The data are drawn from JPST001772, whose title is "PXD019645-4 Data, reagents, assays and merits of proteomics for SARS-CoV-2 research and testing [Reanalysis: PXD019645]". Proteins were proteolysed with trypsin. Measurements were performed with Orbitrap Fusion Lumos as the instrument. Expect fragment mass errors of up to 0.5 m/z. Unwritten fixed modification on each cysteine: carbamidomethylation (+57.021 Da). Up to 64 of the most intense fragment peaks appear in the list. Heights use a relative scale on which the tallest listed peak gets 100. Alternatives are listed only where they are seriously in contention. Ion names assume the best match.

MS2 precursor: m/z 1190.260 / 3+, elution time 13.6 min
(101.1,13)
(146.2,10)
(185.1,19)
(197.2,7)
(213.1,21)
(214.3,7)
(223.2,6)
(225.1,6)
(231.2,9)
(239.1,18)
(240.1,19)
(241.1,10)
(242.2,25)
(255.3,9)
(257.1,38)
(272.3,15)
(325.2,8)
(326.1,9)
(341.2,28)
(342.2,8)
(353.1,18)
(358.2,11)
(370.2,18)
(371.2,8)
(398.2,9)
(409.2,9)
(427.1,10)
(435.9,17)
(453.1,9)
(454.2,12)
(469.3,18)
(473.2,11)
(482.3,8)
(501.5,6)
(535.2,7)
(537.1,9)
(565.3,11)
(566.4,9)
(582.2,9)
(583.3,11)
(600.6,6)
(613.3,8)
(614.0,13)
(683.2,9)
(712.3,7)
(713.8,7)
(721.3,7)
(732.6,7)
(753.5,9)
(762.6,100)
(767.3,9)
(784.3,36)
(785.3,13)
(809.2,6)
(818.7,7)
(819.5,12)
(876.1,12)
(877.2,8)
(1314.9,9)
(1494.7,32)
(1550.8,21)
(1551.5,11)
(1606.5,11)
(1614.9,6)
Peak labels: y2 +PR = 272.3, y6 = 784.3, y10++ = 614.0, y12++ +AE = 713.8, y13++ +P = 762.6, y15++ +NI = 876.1, y27++ = 1494.7, y28++ +L = 1550.8, b2 +VL = 213.1, b3 +Q = 341.2, b4 +Q = 469.3, b5 +L = 582.2, y6-NH3 = 767.3, b5-NH3 = 565.3, a2 = 185.1, y24++ or b25++ = 1314.9, y6 isotope = 785.3
Likeliest peptide: VLQQLTEEASLDEASGFNIPAEQASRPWTQPR (90%)
Modifications: none | Formula: C155H242N44O53 | Monoisotopic mass: 3567.7594 Da | Share of listed intensity explained: 43% | Bond coverage: 10 of 31 | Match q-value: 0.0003 | Neutral mass: 3567.758 Da